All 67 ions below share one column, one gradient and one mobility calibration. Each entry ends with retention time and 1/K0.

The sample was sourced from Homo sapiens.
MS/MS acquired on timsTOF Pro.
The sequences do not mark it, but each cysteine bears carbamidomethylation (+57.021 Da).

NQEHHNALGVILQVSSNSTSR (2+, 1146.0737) RT 49.2 min; 1/K0 = 1.255
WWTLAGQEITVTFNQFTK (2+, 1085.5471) RT 100.5 min; 1/K0 = 1.229
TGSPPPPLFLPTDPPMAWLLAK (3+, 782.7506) RT 107.6 min; 1/K0 = 0.919
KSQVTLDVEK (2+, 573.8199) RT 24.6 min; 1/K0 = 0.900
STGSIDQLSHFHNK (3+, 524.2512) RT 30.9 min; 1/K0 = 0.793
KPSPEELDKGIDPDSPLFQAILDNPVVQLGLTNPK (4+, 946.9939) RT 104.8 min; 1/K0 = 1.007
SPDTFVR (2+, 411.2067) RT 25.8 min; 1/K0 = 0.778
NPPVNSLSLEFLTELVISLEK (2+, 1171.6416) RT 114.4 min; 1/K0 = 1.297
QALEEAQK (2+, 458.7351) RT 11.1 min; 1/K0 = 0.820
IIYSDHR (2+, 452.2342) RT 14.8 min; 1/K0 = 0.825
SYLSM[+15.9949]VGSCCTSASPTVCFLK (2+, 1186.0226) RT 69.2 min; 1/K0 = 1.276
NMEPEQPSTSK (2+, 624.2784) RT 21.2 min; 1/K0 = 0.909
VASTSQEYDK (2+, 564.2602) RT 13.3 min; 1/K0 = 0.863
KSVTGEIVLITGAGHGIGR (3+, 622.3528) RT 53.4 min; 1/K0 = 0.947
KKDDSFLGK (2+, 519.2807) RT 7.4 min; 1/K0 = 0.850
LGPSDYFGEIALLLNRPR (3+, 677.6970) RT 101.4 min; 1/K0 = 0.941
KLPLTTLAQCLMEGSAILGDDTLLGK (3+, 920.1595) RT 107.0 min; 1/K0 = 1.017
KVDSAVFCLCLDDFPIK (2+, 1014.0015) RT 87.1 min; 1/K0 = 1.217
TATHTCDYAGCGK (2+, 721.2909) RT 12.3 min; 1/K0 = 0.964
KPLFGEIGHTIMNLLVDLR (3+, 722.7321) RT 104.5 min; 1/K0 = 0.923
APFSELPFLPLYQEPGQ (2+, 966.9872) RT 106.5 min; 1/K0 = 1.146
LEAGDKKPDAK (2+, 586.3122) RT 0.2 min; 1/K0 = 0.875
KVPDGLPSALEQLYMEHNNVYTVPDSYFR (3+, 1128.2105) RT 89.9 min; 1/K0 = 1.142
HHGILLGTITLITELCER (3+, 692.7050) RT 84.7 min; 1/K0 = 0.900
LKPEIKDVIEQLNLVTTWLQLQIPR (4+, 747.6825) RT 110.4 min; 1/K0 = 0.937
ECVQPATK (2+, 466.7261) RT 8.8 min; 1/K0 = 0.793
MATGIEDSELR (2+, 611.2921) RT 39.9 min; 1/K0 = 0.923
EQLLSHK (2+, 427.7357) RT 8.6 min; 1/K0 = 0.790
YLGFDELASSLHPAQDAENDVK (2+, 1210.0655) RT 74.3 min; 1/K0 = 1.311
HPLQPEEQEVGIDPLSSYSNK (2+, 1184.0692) RT 57.4 min; 1/K0 = 1.263
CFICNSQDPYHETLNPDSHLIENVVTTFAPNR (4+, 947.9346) RT 87.0 min; 1/K0 = 0.963
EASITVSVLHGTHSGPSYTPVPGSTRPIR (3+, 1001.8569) RT 50.9 min; 1/K0 = 1.119
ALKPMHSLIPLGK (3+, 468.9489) RT 45.1 min; 1/K0 = 0.882
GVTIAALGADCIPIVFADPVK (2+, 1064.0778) RT 100.2 min; 1/K0 = 1.242
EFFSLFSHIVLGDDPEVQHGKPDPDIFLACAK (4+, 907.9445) RT 97.7 min; 1/K0 = 1.058
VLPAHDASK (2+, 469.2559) RT 5.6 min; 1/K0 = 0.830
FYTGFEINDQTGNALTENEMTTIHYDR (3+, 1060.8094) RT 75.7 min; 1/K0 = 1.062
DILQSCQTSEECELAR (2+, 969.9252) RT 50.2 min; 1/K0 = 1.127
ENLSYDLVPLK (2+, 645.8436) RT 66.5 min; 1/K0 = 0.967
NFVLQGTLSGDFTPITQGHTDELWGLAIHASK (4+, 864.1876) RT 93.5 min; 1/K0 = 1.092
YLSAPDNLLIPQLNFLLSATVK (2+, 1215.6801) RT 110.6 min; 1/K0 = 1.331
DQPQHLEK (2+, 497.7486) RT 1.8 min; 1/K0 = 0.836
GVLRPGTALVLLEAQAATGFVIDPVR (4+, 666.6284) RT 103.0 min; 1/K0 = 0.967
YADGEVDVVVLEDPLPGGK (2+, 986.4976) RT 78.3 min; 1/K0 = 1.164
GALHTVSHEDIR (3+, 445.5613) RT 20.5 min; 1/K0 = 0.801
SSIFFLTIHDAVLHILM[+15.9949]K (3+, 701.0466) RT 102.1 min; 1/K0 = 0.954
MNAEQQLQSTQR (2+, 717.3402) RT 28.6 min; 1/K0 = 0.972
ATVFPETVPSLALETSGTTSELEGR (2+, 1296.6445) RT 85.2 min; 1/K0 = 1.346
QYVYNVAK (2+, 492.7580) RT 29.3 min; 1/K0 = 0.867
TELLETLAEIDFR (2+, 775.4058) RT 93.8 min; 1/K0 = 1.061
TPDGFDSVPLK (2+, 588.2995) RT 50.5 min; 1/K0 = 0.909
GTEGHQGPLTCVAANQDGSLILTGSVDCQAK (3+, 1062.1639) RT 62.7 min; 1/K0 = 1.077
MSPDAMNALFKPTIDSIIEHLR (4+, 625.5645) RT 101.7 min; 1/K0 = 0.923
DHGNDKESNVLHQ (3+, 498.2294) RT 15.9 min; 1/K0 = 0.797
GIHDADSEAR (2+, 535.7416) RT 3.7 min; 1/K0 = 0.861
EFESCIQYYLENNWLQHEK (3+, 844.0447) RT 86.5 min; 1/K0 = 1.045
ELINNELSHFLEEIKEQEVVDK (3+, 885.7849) RT 91.3 min; 1/K0 = 1.072
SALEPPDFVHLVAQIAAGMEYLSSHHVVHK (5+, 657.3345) RT 106.8 min; 1/K0 = 0.900
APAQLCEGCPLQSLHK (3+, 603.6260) RT 44.3 min; 1/K0 = 0.887
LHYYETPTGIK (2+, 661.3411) RT 36.2 min; 1/K0 = 0.979
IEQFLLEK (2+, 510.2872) RT 51.1 min; 1/K0 = 0.870
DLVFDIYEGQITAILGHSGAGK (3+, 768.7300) RT 101.8 min; 1/K0 = 1.038
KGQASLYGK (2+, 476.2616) RT 2.3 min; 1/K0 = 0.834
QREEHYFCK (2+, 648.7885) RT 13.6 min; 1/K0 = 0.927
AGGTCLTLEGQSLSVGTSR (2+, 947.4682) RT 54.5 min; 1/K0 = 1.149
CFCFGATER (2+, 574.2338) RT 40.2 min; 1/K0 = 0.893
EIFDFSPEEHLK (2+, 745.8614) RT 61.2 min; 1/K0 = 1.035